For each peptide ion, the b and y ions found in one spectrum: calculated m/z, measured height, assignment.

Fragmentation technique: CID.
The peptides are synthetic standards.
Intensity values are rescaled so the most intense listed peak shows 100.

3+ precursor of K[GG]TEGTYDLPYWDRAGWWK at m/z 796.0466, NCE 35
1022.479   100 <b8>
739.372   58 <y11^2>
1072.497   36 <y17^2>
1021.973   34 <y16^2>
957.452   28 <y15^2>
682.830   20 <y10^2>
909.395   20 <b7>
402.219   12 <y6^2>
928.941   12 <y14^2>
878.418   10 <y13^2>
1364.653   10 <y10>
1027.474   8 <b16^2>
344.193   7 <b2>
473.235   7 <b3>
803.431   6 <y6>
918.458   5 <y7>
1104.537   5 <y8>
333.192   4 <y2>
1120.513   4 <b17^2>
455.201   3 <b7^2>
530.257   3 <b4>
552.772   3 <y8^2>
631.305   3 <b5>
634.304   3 <y9^2>
647.330   3 <y5>
1267.601   3 <y9>
1477.738   3 <y11>
519.271   2 <y3>
576.293   2 <y4>
870.405   2 <b13^2>
934.434   2 <b15^2>
316.156   1 <b5^2>
734.841   1 <b11^2>
905.923   1 <b14^2>
1583.701   1 <b12>

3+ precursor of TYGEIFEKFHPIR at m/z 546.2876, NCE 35
711.335   100 <b6>
385.256   85 <y3>
522.315   33 <y4>
626.803   30 <b10^2>
335.195   26 <y5^2>
669.383   22 <y5>
968.472   18 <b8>
537.298   16 <y8^2>
1115.541   11 <b9>
261.661   10 <y4^2>
175.119   8 <y1>
399.243   6 <y6^2>
675.330   6 <b11^2>
731.872   5 <b12^2>
451.182   3 <b4>
686.872   3 <y11^2>
840.377   3 <b7>
265.118   2 <b2>
288.203   2 <y2>
322.140   2 <b3>
484.740   2 <b8^2>
564.266   2 <b5>

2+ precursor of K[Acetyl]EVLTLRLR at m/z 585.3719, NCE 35
435.798   100 <y7^2>
557.388   54 <y4>
399.224   40 <b3>
300.155   38 <b2>
995.625   37 <b8>
658.436   22 <y5>
882.541   22 <b7>
771.520   17 <y6>
512.308   16 <b4>
288.203   13 <y2>
500.319   13 <y8^2>
175.119   12 <y1>
444.304   12 <y3>
870.588   11 <y7>
613.356   7 <b5>
386.264   6 <y6^2>
999.631   5 <y8>
441.774   4 <b7^2>
498.316   4 <b8^2>
329.722   3 <y5^2>
726.440   2 <b6>
363.723   1 <b6^2>

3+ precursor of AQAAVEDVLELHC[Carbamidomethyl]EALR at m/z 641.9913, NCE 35
862.935   100 <y15^2>
742.364   18 <y12^2>
827.417   16 <y14^2>
791.898   11 <y13^2>
200.103   4 <b2>
271.140   3 <b3>
514.253   3 <y8^2>
677.843   3 <y11^2>
342.177   2 <b4>
441.246   2 <b5>
620.329   2 <y10^2>
570.288   1 <b6>
784.384   1 <b8>
785.372   1 <y6>